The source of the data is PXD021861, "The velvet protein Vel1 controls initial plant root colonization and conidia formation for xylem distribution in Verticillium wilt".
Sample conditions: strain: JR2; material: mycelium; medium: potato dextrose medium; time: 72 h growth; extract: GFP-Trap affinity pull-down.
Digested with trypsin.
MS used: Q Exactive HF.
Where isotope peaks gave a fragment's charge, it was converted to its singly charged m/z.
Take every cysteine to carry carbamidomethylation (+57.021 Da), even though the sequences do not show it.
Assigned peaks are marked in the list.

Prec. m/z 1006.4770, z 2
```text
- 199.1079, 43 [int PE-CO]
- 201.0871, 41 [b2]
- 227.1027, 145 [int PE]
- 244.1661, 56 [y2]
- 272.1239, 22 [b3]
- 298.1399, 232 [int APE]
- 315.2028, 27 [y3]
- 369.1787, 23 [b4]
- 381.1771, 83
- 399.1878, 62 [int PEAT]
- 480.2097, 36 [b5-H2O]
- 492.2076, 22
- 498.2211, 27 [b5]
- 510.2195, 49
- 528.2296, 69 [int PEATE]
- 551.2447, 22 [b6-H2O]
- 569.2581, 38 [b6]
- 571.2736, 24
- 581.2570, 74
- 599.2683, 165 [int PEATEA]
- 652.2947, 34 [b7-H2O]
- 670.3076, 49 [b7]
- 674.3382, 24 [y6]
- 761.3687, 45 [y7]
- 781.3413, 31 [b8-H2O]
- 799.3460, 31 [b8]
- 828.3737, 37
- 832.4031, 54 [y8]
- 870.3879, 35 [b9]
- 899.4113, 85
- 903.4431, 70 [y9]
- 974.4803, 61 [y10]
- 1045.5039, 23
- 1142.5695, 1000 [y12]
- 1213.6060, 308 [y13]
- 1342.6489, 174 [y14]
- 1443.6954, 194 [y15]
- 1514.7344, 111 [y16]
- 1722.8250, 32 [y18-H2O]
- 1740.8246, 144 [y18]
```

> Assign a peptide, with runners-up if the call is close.
EAAPEATEAPAAAASTEEAPK (confidence 0.99)

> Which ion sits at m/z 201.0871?
mz=201.0871; ion=b2; description=the first 2 residues (EA), charge 1+